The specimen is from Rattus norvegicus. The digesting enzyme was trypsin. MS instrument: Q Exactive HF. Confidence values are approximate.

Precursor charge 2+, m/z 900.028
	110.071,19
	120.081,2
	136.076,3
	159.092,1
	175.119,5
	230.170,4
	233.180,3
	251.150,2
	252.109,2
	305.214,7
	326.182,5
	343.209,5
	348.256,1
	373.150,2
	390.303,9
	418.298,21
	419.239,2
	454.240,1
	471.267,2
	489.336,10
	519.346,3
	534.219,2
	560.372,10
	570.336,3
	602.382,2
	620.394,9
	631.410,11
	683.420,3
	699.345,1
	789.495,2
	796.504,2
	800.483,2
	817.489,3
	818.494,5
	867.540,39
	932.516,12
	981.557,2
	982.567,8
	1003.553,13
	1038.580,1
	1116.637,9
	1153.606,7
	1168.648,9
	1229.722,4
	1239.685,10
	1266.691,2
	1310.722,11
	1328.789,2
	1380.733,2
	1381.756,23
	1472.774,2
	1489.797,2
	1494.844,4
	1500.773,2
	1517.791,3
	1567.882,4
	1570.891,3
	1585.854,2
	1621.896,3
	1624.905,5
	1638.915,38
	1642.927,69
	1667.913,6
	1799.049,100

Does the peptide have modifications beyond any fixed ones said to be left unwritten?
Yes. Mods: a TMTpro tag on the N-terminus.

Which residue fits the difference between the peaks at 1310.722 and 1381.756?
The observed gap, 71.034, agrees with the residue mass of alanine (A), 71.037.

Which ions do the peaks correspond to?
- 175.119: y(1)
- 343.209: y(3)
- 471.267: y(4)
- 570.336: y(5)
- 683.420: y(6)
- 796.504: y(7)
- 867.540: y(8)
- 982.567: y(9)
- 1168.648: y(10)
- 1239.685: y(11)
- 1310.722: y(12)
- 1381.756: y(13)
- 418.298: b(1)
- 489.336: b(2)
- 560.372: b(3)
- 631.410: b(4)
- 817.489: b(5)
- 932.516: b(6)
- 1003.553: b(7)
- 1116.637: b(8)
- 1229.722: b(9)
- 1328.789: b(10)
- 326.182: y(3)-NH3
- 454.240: y(4)-NH3
- 390.303: a(1)
- 789.495: a(5)
- 1799.049: precursor
- 373.150: internal AWD
- 159.092: immonium W
- 305.214: cleaved tag

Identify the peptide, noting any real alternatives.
{"[+304.2071]-LAAAWDALIVQPAR": 0.99}

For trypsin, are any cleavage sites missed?
Missed cleavages: none.